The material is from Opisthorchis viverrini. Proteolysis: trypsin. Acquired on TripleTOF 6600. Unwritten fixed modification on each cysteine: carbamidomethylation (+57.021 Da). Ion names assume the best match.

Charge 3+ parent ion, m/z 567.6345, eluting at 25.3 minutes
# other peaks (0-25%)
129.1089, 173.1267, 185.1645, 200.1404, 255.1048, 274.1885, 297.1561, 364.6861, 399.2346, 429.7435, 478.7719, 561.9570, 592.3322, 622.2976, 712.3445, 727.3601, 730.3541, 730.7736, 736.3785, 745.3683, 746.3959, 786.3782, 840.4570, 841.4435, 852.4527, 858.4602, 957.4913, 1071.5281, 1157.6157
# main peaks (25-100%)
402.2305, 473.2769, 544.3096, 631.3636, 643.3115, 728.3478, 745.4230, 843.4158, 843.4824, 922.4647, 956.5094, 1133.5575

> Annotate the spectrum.
y3 at 402.23, y4 at 473.28, y5 at 544.31, y6 at 631.36, y7 at 745.37, y8 at 858.46, y8++ at 429.74, b5 at 643.31, b6 at 730.35, b7 at 843.42, b8 at 956.51, b8++ at 478.77, b10 at 1157.62, y7-H2O at 727.36, y7-NH3 at 728.35, y7-NH3++ at 364.69, y8-H2O at 840.46, y8-NH3 at 841.44, b6-H2O at 712.34, precursor-NH3+++ at 561.96

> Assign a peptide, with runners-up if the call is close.
EREVESLLNSAALNR
Conf.: secure
Runners-up: none found

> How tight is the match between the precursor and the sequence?
The m/z should be 567.6357 in theory, so the error is -2.1 ppm.